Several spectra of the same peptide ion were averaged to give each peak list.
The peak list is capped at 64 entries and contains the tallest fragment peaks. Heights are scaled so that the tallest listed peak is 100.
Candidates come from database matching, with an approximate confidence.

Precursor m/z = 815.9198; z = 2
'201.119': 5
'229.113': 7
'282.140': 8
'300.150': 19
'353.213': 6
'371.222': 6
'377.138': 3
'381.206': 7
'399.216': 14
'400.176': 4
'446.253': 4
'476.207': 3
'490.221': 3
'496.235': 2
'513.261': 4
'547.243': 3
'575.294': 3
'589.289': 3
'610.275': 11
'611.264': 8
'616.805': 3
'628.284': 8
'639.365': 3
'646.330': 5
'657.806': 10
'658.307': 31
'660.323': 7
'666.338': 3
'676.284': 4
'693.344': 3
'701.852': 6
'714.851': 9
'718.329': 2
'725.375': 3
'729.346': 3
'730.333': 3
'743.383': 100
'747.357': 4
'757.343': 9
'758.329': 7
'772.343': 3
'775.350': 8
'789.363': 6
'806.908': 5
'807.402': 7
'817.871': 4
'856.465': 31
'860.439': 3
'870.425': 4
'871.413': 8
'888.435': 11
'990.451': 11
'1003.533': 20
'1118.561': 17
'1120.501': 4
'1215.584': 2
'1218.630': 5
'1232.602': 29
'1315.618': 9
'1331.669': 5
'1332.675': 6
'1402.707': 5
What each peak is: {"y4": 446.253, "y5 +E": 575.294, "y6 +A": 646.330, "y7 +P": 743.383, "y8 +L": 856.465, "y9 +F": 1003.533, "y10 +D": 1118.561, "y11 +N": 1232.602, "y11(2+)": 616.805, "y12 +V": 1331.669, "y12(2+)": 666.338, "y13 +A": 1402.707, "y13(2+)": 701.852, "b2 +EV": 229.113, "b3 +A": 300.150, "b4 +V": 399.216, "b5 +N": 513.261, "b6 +D": 628.284, "b7 +F": 775.350, "b8 +L": 888.435, "y7-H2O": 725.375, "y11-NH3": 1215.584, "y13-NH3(2+)": 693.344, "b3-H2O": 282.140, "b4-H2O": 381.206, "b5-NH3": 496.235, "b6-H2O": 610.275, "b6-NH3": 611.264, "b7-H2O": 757.343, "b7-NH3": 758.329, "b8-H2O": 870.425, "b8-NH3": 871.413, "a2": 201.119, "a4": 371.222, "a7": 747.357, "a8": 860.439, "parent-H2O(2+)": 806.908, "parent-NH3(2+)": 807.402, "int(NDF)": 377.138, "int(AVND)": 400.176, "int(VNDF)": 476.207, "int(NDFL)": 490.221, "y12 iso1": 1332.675}
Top candidate: EVAVNDFLPAEDAIK - 99%
Modified residues: none
Cleavages seen: 10 of 14
Order not shown by the fragments: E1-V2, D12-K15

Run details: Organism of origin: Zea mays. Fragmentation used: CID.